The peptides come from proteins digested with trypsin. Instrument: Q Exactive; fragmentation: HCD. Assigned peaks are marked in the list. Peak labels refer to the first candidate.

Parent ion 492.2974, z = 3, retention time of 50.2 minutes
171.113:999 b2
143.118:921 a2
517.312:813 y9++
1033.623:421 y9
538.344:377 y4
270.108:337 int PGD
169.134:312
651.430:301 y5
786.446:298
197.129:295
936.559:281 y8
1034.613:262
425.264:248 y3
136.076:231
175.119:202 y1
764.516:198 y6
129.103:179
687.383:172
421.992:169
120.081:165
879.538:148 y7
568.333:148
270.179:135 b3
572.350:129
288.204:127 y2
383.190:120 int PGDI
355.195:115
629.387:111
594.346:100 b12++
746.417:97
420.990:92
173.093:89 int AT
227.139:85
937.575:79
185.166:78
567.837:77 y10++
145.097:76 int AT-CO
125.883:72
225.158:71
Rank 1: VAVATPGDILLHIR (almost certain, 99%)
PTMs: none
Molecular formula: C67H115N19O18
Monoisotopic mass: 1473.8667 Da
Intensity explained: 65%
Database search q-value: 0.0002
Measured neutral mass: 1473.870 Da
Residues whose order the peaks leave open: V1-A2